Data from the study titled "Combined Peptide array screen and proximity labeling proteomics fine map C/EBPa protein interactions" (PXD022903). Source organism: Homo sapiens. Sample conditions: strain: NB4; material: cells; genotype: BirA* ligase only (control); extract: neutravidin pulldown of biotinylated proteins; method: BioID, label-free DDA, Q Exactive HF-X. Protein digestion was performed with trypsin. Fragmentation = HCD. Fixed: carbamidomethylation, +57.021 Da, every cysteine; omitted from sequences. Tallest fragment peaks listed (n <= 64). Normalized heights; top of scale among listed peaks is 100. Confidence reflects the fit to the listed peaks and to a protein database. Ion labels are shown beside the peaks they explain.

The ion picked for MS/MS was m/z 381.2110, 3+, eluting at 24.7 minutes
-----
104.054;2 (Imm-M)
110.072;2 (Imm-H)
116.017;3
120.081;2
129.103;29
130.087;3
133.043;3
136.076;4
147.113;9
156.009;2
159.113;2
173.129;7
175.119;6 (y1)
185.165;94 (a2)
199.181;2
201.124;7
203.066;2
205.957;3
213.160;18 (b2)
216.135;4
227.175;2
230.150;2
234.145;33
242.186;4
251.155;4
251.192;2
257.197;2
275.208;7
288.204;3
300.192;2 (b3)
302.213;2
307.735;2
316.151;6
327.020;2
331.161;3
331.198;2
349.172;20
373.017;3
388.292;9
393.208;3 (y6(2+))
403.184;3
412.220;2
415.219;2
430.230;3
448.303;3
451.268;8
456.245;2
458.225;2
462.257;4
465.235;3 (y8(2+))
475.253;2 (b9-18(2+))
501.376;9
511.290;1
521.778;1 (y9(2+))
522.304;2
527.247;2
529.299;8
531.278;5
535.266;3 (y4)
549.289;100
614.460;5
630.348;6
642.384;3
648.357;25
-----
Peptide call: VLSGHLMQTR (confident, 99%)
Modified residues: none
Theoretical neutral mass: 1140.6074 Da
Share of listed intensity explained: 26%
Bonds covered: 6 of 9
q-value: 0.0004
Protein match: Zinc finger CCCH domain-containing protein 14 (ZC3H14, Q6PJT7)
Taxon: Homo sapiens
Neutral mass: 1140.611 Da
Residues the ladder does not order: H5-L6, M7-T9
Probably mixed in: TKEAVLLLKK, 3+, precursor 381.59. Ions: y1 147.113 | b2 230.150 | y2 275.208 | y3 388.292 | b4 430.230 | y4 501.376 | b5 529.299 | y5 614.460 | b6 642.384